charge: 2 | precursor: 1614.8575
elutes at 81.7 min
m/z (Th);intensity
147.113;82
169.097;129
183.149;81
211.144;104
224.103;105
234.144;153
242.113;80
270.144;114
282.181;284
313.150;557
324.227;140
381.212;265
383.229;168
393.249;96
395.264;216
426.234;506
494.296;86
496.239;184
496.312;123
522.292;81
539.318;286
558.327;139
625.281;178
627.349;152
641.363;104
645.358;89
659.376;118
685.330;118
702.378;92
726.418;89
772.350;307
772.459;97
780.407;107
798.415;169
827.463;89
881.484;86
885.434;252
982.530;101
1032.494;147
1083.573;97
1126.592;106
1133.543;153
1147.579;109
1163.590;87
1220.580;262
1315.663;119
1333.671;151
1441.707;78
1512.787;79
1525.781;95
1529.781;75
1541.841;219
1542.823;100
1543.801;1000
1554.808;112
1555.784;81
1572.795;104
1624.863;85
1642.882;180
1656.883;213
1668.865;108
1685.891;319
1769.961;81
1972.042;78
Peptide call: [+43.0058]-TPAIIYSVHTMTTLIPILSTFLFEDFSK
Reliability: almost certain, 99%
Mods: carbamylation on the N-terminus
Chemical formula: C152H234N32O43S
Calculated monoisotopic mass: 3227.6828 Da
Explained intensity: 71%
Protein match: Sigma intracellular receptor 2 (TMEM97, Q5BJF2)
Neutral mass: 3227.700 Da
Annotated peaks: 147.113 -> y1; 169.097 -> internal PA; 183.149 -> internal IP-CO; 211.144 -> internal IP; 224.103 -> b2-H2O; 234.144 -> y2; 242.113 -> b2; 282.181 -> internal PAI; 313.150 -> b3; 324.227 -> internal LIP; 381.212 -> y3; 395.264 -> internal PAII; 426.234 -> b4; 496.239 -> y4; 539.318 -> b5; 558.327 -> internal PAIIY; 625.281 -> y5; 645.358 -> internal PAIIYS; 659.376 -> internal PILSTF; 702.378 -> b6; 772.350 -> y6; 885.434 -> y7; 1032.494 -> y8; 1126.592 -> b10; 1133.543 -> y9; 1220.580 -> y10; 1315.663 -> y11-H2O; 1333.671 -> y11; 1441.707 -> b13-H2O; 1525.781 -> y13-H2O; 1542.823 -> y27++; 1543.801 -> y13; 1554.808 -> b14-H2O; 1572.795 -> b14; 1656.883 -> y14; 1685.891 -> b15; 1769.961 -> y15

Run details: The sample was sourced from Homo sapiens. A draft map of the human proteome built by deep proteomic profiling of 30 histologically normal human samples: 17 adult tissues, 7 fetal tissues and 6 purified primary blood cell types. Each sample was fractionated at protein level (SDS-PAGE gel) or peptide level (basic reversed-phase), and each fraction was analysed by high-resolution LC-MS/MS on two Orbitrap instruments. The sample: clinical group: histologically normal; time: fetal; material: testis; extract: basic reversed-phase peptide fractionation; method: basic reversed-phase fractionation, LTQ Orbitrap Elite; fraction: 05. Enzyme used for proteolysis: trypsin. These are HCD spectra.